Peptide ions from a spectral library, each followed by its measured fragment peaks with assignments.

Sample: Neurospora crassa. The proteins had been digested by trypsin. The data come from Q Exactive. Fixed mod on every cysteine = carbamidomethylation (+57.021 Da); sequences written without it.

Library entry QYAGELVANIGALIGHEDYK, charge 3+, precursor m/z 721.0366
101.071/24% <a1>
102.055/20% <Imm-E>
110.072/31% <Imm-H>
120.081/50%
129.066/28% <int AG>
129.102/49% <y1-H2O>
130.050/9%
130.086/23% <y1-NH3>
136.076/61% <Imm-Y>
141.066/9%
143.118/13% <int VA-CO>
147.113/40% <y1>
159.077/9% <int GE-CO>
159.092/20%
169.134/9%
170.045/13%
171.113/24% <int VA>
175.119/20%
183.113/12%
184.073/26%
185.165/30% <int LV-CO>
186.087/51% <int AN>
187.071/71% <int GE>
195.088/19% <int GH>
197.128/14%
199.180/20%
200.139/27% <int NI-CO>
201.124/12%
202.086/16%
211.143/8%
213.160/21% <int LV>
215.139/18% <int EL-CO>
219.113/15%
228.134/18% <int NI>
240.098/10% <int AGE-H2O>
242.150/23% <int IGA>
243.133/19% <int EL>
246.124/32%
247.107/89%
254.150/13%
258.108/66% <int AGE>
264.134/74% <a2>
274.119/22% <b2-H2O>
275.101/20% <b2-NH3>
285.156/33% <int VAN>
292.129/26% <b2>
292.165/8% <y2-H2O>
299.171/9% <int ANI>
300.155/37% <int GEL>
310.176/84% <y2>
318.145/17%
324.129/12% <int GHE>
345.156/9% <b3-H2O>
346.139/65% <b3-NH3>
356.194/11% <int ANIG>
363.166/16% <b3>
371.192/27% <int AGEL>
382.136/14% <int HED>
398.241/10% <int LVAN>
403.160/31% <b4-NH3>
410.202/9%
425.195/13%
439.157/40% <int GHED>
523.284/11%
531.220/33% <b5-H2O>
532.206/31% <b5-NH3>
536.233/8% <y4-H2O>
549.314/9%
552.236/17%
554.245/24% <y4>
574.221/9%
602.219/21%
644.304/55% <b6-H2O>
645.297/26%
662.305/12%
665.325/15%
678.359/15%
691.302/29% <y5>
715.290/10%
730.314/9% <y6-H2O>
743.374/35% <b7-H2O>
744.367/18%
748.325/100% <y6>
761.381/8% <b7>
793.380/25%
814.408/19% <b8-H2O>
861.408/63% <y7>
906.474/8%
928.451/47% <b9-H2O>
946.460/8% <b9>
956.445/14%
974.492/35% <y8>
1045.530/21% <y9>
1084.542/9% <y10-H2O>
1091.547/9%
1102.552/97% <y10>
1169.589/10% <b12-H2O>
1215.636/15% <y11>
1329.676/10% <y12>
1400.719/15% <y13>
ID confidence: confident

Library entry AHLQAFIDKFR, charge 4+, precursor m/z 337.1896
101.071/2% <Imm-Q>
102.055/4%
103.054/3%
110.072/21% <Imm-H>
116.071/2%
120.081/100% <Imm-F>
127.087/2%
129.066/4%
129.102/15%
130.065/3%
130.087/5%
136.076/3%
136.087/3%
138.066/2%
143.118/2%
147.113/6%
155.082/4%
158.093/2% <y1-NH3>
159.092/2%
166.061/6%
170.060/10%
172.112/2%
175.119/17% <y1>
181.109/6% <a2>
183.114/2%
184.073/2%
190.097/2%
191.118/7% <int AF-CO>
192.077/13%
196.145/5%
197.128/3%
201.123/4% <int ID-CO>
203.116/2%
207.125/3%
209.104/44% <b2>
211.629/3%
217.132/3% <y3-NH3^2>
219.113/2% <int AF>
223.155/2% <int HL-CO>
224.139/5%
225.645/2% <y3^2>
226.118/4%
229.118/2% <int ID>
233.165/16% <int FI-CO>
235.119/7%
237.135/5%
238.634/7%
242.149/2% <int LQ>
244.129/3% <int DK>
251.150/6% <int HL>
260.197/2%
261.159/2% <int FI>
272.173/2%
275.114/2%
283.158/6% <y4^2>
285.135/2%
288.203/2%
302.176/10%
304.177/5% <b3-H2O>
305.160/2% <y2-NH3>
320.182/5%
322.187/34% <b3>
339.214/8%
339.700/10% <y5^2>
348.203/2%
362.182/5%
363.180/2%
379.208/2% <int HLQ>
390.177/4%
391.174/2%
413.235/6% <y6^2>
433.255/3% <y3-NH3>
445.294/2%
450.285/31% <y3>
476.258/3%
504.257/5% <b5-NH3>
521.282/2% <b5>
548.284/5% <y4-NH3>
565.309/49% <y4>
678.393/11% <y5>
ID confidence: confident